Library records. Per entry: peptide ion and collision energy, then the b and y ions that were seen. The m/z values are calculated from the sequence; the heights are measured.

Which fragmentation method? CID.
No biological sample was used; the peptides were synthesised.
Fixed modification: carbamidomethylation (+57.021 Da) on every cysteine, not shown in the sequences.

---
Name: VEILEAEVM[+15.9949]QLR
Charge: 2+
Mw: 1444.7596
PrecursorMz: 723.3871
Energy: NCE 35
MZ: [229.118,342.202,416.262,455.286,563.297,584.329,609.332,655.366,662.365,784.409,791.408,862.445,883.477,991.488,1030.513,1104.572,1158.571,1217.656,1271.655]
abundance: [14.29,28.57,57.14,28.57,85.71,42.86,42.86,71.43,71.43,57.14,71.43,100.00,57.14,71.43,42.86,28.57,14.29,14.29,71.43]
annotation: ["b2+","b3+","y3+","b4+","y4+","b5+","y10++","b6+","y5+","b7+","y6+","y7+","b8+","y8+","b9+","y9+","b10+","y10+","b11+"]

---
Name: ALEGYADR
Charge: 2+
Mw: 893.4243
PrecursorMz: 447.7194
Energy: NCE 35
MZ: [175.119,185.128,262.627,290.146,314.171,355.659,361.183,371.193,412.201,524.246,534.256,581.268,605.293,710.310,720.320]
abundance: [2.00,38.99,1.00,8.00,18.99,20.00,18.01,7.00,6.00,11.00,9.00,60.01,3.00,100.00,2.00]
annotation: ["y1+","b2+","y4++","y2+","b3+","y6++","y3+","b4+","y7++","y4+","b5+","y5+","b6+","y6+","b7+"]

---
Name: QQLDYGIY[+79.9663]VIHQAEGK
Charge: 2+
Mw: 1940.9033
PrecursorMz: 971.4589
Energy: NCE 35
MZ: [333.177,404.214,532.273,562.760,647.813,648.299,669.331,705.320,705.826,729.345,769.856,782.416,786.858,805.374,818.404,843.400,869.895,881.484,898.406,907.430,1061.434,1124.514,1160.502,1237.598,1273.586,1294.619,1457.682,1572.709,1795.805]
abundance: [3.00,7.00,8.00,1.00,5.00,4.00,29.00,4.00,8.00,100.00,3.00,13.00,13.00,3.00,3.00,17.00,4.00,15.00,12.00,22.00,2.00,34.01,2.00,14.00,3.00,28.00,14.00,3.00,2.00]
annotation: ["y3+","y4+","y5+","y9++","y11++","b5+","y6+","b6+","b11++","y12++","b12++","y7+","y13++","b13++","b7+","y14++","b14++","y8+","b15++","y15++","b8+","y9+","b9+","y10+","b10+","y11+","y12+","y13+","b15+"]

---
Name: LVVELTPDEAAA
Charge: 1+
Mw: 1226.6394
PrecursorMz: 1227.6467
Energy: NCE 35
MZ: [554.355,573.251,655.403,674.299,752.455,787.383,867.482,916.426,996.525,1015.494,1067.562,1114.563,1138.599]
abundance: [4.00,62.01,25.00,21.00,2.00,9.00,5.00,12.00,28.00,13.00,77.98,27.00,100.00]
annotation: ["b5+","y6+","b6+","y7+","b7+","y8+","b8+","y9+","b9+","y10+","b10+","y11+","b11+"]

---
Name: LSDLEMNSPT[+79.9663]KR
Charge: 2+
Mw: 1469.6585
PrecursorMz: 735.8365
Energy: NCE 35
MZ: [303.214,316.150,391.681,429.234,457.202,484.228,521.723,558.277,578.265,581.281,635.779,668.313,679.294,689.317,782.356,803.360,890.392,913.396,987.445,1042.439,1155.523,1168.459,1270.550,1296.554]
abundance: [100.00,42.99,18.01,23.00,21.00,20.00,21.00,30.00,89.99,58.98,58.01,98.00,85.01,75.00,52.98,21.00,33.01,36.01,9.00,23.00,12.00,13.00,3.00,45.00]
annotation: ["y2+","b3+","y6++","b4+","y7++","y3+","y8++","b5+","y9++","y4+","y10++","y5+","y11++","b6+","y6+","b7+","b8+","y7+","b9+","y8+","y9+","b10+","y10+","b11+"]